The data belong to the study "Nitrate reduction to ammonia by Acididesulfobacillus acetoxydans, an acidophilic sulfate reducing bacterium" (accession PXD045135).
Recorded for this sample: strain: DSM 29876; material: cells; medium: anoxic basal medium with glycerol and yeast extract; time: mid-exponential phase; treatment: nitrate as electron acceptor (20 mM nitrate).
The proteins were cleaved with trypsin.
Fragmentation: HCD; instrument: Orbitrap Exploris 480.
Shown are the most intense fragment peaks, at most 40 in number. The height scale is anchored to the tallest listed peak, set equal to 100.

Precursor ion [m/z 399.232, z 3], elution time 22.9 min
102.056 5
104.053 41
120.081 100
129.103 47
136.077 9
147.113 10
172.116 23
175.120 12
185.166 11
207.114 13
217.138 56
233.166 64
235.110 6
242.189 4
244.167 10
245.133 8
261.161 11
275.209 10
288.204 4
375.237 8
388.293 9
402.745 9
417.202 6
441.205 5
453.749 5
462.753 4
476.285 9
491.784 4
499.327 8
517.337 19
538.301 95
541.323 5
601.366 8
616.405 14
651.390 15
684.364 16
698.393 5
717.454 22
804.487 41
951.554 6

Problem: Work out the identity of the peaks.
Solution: 147.113 = y1 | 275.209 = y2 | 388.293 = y3 | 517.337 = y4 | 616.405 = y5 | 717.454 = y6 | 804.487 = y7 | 402.745 = y7++ | 951.554 = y8 | 476.285 = y8++ | 245.133 = b2 | 129.103 = y1-H2O | 499.327 = y4-H2O | 217.138 = a2 | 207.114 = internal FS-CO | 233.166 = internal LF-CO | 235.110 = internal FS | 242.189 = internal LK | 261.161 = internal LF | 417.202 = internal STVE | 102.056 = Imm-E | 104.053 = Imm-M | 120.081 = Imm-F

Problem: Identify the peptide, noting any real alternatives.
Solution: {"MLFSTVELKK": 0.99}

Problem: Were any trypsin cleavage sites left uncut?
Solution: 1 in total, after K9.

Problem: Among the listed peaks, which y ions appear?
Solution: y1, y2, y3, y4, y5, y6, y7 and y8.

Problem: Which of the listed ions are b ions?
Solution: b2.